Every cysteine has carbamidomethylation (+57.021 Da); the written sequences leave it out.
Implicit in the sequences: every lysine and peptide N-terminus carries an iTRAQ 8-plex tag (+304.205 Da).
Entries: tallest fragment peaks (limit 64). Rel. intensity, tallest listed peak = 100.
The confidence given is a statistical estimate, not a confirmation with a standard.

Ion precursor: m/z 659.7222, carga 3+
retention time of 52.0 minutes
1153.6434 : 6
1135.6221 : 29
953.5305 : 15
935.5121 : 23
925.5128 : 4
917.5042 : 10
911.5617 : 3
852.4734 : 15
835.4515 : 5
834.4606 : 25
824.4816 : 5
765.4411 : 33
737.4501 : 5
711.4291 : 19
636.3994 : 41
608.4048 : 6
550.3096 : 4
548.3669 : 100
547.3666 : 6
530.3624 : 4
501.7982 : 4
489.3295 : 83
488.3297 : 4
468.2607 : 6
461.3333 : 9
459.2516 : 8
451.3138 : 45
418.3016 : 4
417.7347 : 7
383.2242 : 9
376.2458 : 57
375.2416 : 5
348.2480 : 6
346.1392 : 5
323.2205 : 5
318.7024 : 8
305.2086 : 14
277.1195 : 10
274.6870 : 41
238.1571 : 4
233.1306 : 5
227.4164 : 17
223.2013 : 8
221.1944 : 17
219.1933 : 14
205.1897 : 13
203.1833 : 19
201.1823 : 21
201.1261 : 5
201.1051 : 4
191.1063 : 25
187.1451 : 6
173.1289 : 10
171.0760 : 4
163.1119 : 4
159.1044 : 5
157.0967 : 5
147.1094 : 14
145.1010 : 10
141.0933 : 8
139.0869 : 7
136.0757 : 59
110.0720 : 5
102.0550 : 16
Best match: AIFESTLSIYPK (firm)
Modified residues: only the fixed ones; Chemical formula: C79[13C]14H149N19[15N]2O25; Explained intensity: 66%; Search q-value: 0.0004; Protein's organism: Capra hircus
Peak assignments:
1153.6434 : 6 [b8]
1135.6221 : 29 [b8-H2O]
953.5305 : 15 [b6]
935.5121 : 23 [b6-H2O]
925.5128 : 4 [unknown]
917.5042 : 10 [unknown]
911.5617 : 3 [unknown]
852.4734 : 15 [b5]
835.4515 : 5 [unknown]
834.4606 : 25 [b5-H2O]
824.4816 : 5 [a5]
765.4411 : 33 [b4]
737.4501 : 5 [a4]
711.4291 : 19 [y3]
636.3994 : 41 [b3]
608.4048 : 6 [a3]
550.3096 : 4 [unknown]
548.3669 : 100 [y2]
547.3666 : 6 [unknown]
530.3624 : 4 [unknown]
501.7982 : 4 [unknown]
489.3295 : 83 [b2]
488.3297 : 4 [unknown]
468.2607 : 6 [unknown]
461.3333 : 9 [a2]
459.2516 : 8 [unknown]
451.3138 : 45 [y1]
418.3016 : 4 [unknown]
417.7347 : 7 [unknown]
383.2242 : 9 [unknown]
376.2458 : 57 [b1]
375.2416 : 5 [unknown]
348.2480 : 6 [a1]
346.1392 : 5 [unknown]
323.2205 : 5 [unknown]
318.7024 : 8 [unknown]
305.2086 : 14 [intact tag]
277.1195 : 10 [unknown]
274.6870 : 41 [y2^2]
238.1571 : 4 [unknown]
233.1306 : 5 [unknown]
227.4164 : 17 [unknown]
223.2013 : 8 [unknown]
221.1944 : 17 [unknown]
219.1933 : 14 [unknown]
205.1897 : 13 [unknown]
203.1833 : 19 [unknown]
201.1823 : 21 [unknown]
201.1261 : 5 [unknown]
201.1051 : 4 [unknown]
191.1063 : 25 [unknown]
187.1451 : 6 [unknown]
173.1289 : 10 [unknown]
171.0760 : 4 [unknown]
163.1119 : 4 [unknown]
159.1044 : 5 [unknown]
157.0967 : 5 [unknown]
147.1094 : 14 [unknown]
145.1010 : 10 [unknown]
141.0933 : 8 [unknown]
139.0869 : 7 [unknown]
136.0757 : 59 [imm. Y]
110.0720 : 5 [unknown]
102.0550 : 16 [imm. E]

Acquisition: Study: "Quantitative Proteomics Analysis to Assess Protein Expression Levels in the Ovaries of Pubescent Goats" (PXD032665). Sample species: Capra hircus. The sample: strain: Anhui white goat; material: ovary; itraq mix: prepubertal and pubertal ovaries. The proteins underwent trypsin digestion. The measurements were made on Q Exactive HF.